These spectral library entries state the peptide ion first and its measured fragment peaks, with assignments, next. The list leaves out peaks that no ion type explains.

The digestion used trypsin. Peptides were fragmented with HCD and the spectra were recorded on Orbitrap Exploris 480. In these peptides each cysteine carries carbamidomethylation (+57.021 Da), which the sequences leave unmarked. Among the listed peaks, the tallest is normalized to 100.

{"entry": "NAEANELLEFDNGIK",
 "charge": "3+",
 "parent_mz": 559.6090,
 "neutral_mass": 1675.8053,
 "MZ": [102.055,120.081,129.102,130.086,147.112,186.088,315.126,629.253,693.355,822.398,838.406,935.490],
 "RelativeIntensity": [2.7,100.0,4.4,2.1,4.8,2.9,1.9,3.3,4.8,5.6,2.7,3.6],
 "label": ["imm. E","imm. F","y1-H2O","y1-NH3","y1","b2","b3","b6","y6","y7","b8-NH3","y8"]}
Estimated confidence: 99%

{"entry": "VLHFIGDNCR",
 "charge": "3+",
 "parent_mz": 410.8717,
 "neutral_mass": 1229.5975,
 "MZ": [110.071,120.081,175.118,185.165,335.148,350.218,398.218,449.191,497.282,509.730,564.217,604.210,734.316,881.393],
 "RelativeIntensity": [78.6,100.0,39.4,40.5,28.9,51.2,21.6,53.5,16.9,18.4,24.1,14.5,18.7,36.4],
 "label": ["imm. H","imm. F","y1","a2","y2","b3","LHF internal","y3","b4","y8++","y4","y5-NH3","y6","y7"]}
Estimated confidence: 99%

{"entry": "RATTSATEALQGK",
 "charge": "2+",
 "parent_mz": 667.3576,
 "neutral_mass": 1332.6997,
 "MZ": [101.071,101.107,102.055,129.102,130.086,147.112,186.123,204.134,242.149,314.182,315.165,332.192,400.698,409.702,436.217,445.280,501.764,516.313,588.308,594.307,658.349,658.844,671.346,689.358,746.404,818.399,861.447,889.435,974.527,985.492,1002.520,1102.583,1130.578,1159.594,1177.603,1187.596],
 "RelativeIntensity": [21.5,4.2,6.7,41.6,9.6,25.4,14.6,99.2,5.6,22.0,32.1,40.9,21.1,13.6,5.1,11.3,8.4,20.0,7.7,7.6,37.6,84.2,3.5,10.4,5.2,50.1,7.6,77.6,28.3,4.1,100.0,13.9,89.2,3.5,5.3,26.0],
 "label": ["imm. Q","imm. K","imm. E","y1-H2O","y1-NH3","y1","y2-H2O","y2","LQ internal","y3-H2O","y3-NH3","y3","b8-H2O++","b8++","b9-H2O++","y4","b10++","y5","b6","b12++","precursor-H2O++","precursor-NH3++","b7-H2O","b7","y7","b8","a9","b9","a10","b10-NH3","b10","a11","b11","y12-H2O","y12","b12"]}
Estimated confidence: 99%